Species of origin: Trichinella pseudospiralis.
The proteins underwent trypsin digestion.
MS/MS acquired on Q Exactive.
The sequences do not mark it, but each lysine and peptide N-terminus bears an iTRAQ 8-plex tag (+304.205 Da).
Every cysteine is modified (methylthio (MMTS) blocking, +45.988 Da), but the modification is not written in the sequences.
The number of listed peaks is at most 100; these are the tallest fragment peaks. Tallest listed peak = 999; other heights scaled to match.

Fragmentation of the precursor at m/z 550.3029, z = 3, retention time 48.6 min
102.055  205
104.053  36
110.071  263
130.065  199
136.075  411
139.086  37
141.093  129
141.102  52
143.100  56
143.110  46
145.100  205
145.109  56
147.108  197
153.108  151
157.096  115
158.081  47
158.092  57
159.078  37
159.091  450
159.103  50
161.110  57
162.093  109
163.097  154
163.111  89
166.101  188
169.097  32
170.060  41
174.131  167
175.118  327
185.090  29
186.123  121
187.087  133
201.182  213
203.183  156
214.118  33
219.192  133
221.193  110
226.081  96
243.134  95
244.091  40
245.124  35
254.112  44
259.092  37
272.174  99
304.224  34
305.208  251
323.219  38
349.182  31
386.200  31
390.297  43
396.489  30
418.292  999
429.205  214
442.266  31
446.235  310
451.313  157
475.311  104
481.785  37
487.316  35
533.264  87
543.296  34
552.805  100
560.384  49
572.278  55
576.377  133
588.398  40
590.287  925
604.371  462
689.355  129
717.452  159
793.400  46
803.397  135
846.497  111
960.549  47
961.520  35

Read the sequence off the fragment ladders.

Taking the precursor at m/z 550.3029 with its charge of 3+, we get a neutral mass of 1647.887 Da.

The y-ion series, read from the C-terminus, with a start of 19.018 (water plus a proton):
y1 175.118: +156.100 = R
y3 349.182: +174.064 = a gap consistent with S + S
y4 446.235: +97.053 = P
y5 533.264: +87.029 = S
y6 590.287: +57.023 = G
y7 689.355: +99.068 = V
y8 803.397: +114.042 = N
From the last y ion to the whole peptide (MH+): 845.50 = a gap of unknown composition

Beginning at a proton (1.007), read the b ions from the N-terminus:
b1 418.292: +417.285 = L/I with the terminal +304.21
b2 604.371: +186.079 = W
b3 717.452: +113.081 = L/I
b4 846.497: +129.045 = E
b5 960.549: +114.052 = N

So far the sequence reads LWLENVGSP<gap 174.064>R, with masses in place of the unread parts. Each L may be isoleucine.

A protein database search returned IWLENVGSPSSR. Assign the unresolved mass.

- SS: calculated 174.064, observed 174.064
Whole peptide: calculated 1647.889 Da, measured 1647.887.

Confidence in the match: 0.99
Fragment annotation:
| m/z | ion |
|---|---|
| 102.06 | E immonium |
| 157.10 | int. VG |
| 158.09 | y1-17 |
| 159.09 | W immonium |
| 175.12 | y1 |
| 185.09 | int. SP |
| 186.12 | int. NV-28 |
| 214.12 | int. NV |
| 226.08 | int. EN-18 |
| 243.13 | int. LE |
| 244.09 | int. EN |
| 245.12 | y2-17 |
| 349.18 | y3 |
| 390.30 | a1 |
| 418.29 | b1 |
| 429.21 | y4-17 |
| 446.24 | y4 |
| 533.26 | y5 |
| 572.28 | y6-18 |
| 576.38 | a2 |
| 590.29 | y6 |
| 604.37 | b2 |
| 689.36 | y7 |
| 717.45 | b3 |
| 803.40 | y8 |
| 846.50 | b4 |
| 960.55 | b5 |